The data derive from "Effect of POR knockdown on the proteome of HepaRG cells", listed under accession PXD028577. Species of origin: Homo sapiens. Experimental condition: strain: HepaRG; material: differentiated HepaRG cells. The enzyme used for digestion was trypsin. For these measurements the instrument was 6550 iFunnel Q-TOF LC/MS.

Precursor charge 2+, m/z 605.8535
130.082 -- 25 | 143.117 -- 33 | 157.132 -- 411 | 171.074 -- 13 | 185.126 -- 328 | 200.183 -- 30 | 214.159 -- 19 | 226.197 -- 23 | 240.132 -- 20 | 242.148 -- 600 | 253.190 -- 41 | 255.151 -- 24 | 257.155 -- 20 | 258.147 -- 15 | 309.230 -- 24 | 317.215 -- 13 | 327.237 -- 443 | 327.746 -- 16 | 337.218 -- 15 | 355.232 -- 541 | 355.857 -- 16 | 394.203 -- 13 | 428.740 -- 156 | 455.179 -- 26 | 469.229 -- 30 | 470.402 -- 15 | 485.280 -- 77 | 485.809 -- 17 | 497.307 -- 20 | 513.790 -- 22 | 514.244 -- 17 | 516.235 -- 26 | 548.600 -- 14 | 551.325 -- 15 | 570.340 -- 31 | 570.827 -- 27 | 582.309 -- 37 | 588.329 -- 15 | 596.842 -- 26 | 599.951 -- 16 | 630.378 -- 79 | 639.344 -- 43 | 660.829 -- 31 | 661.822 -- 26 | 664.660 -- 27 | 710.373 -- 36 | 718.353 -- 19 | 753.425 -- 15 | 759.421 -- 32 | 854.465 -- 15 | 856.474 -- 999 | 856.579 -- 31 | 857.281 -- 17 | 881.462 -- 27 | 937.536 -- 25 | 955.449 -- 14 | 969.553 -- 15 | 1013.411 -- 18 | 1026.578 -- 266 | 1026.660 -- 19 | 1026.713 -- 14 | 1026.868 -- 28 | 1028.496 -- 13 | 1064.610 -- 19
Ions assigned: 630.378 -> y5 | 759.421 -> y6 | 856.474 -> y7 | 428.740 -> y7²⁺ | 969.553 -> y8 | 485.280 -> y8²⁺ | 1026.578 -> y9 | 513.790 -> y9²⁺ | 570.340 -> y10²⁺ | 185.126 -> b2 | 242.148 -> b3 | 355.232 -> b4 | 710.373 -> b7 | 258.147 -> y2-NH3 | 337.218 -> b4-H2O | 157.132 -> a2 | 327.237 -> a4 | 596.842 -> precursor-H2O²⁺ | 469.229 -> internal-LPEE | 582.309 -> internal-PEELI
Possible sequences:
  AIGLPEELIQK (0.99)
PTMs: none; Calculated monoisotopic mass: 1209.6969 Da; Precursor mass error: -3.7 ppm; Backbone bonds with an ion: 7 of 10; Protein: Fatty acid-binding protein, liver (FABP1, P07148); Organism: Homo sapiens; Precursor neutral mass: 1209.692 Da; Residues the ladder does not order: L8-K11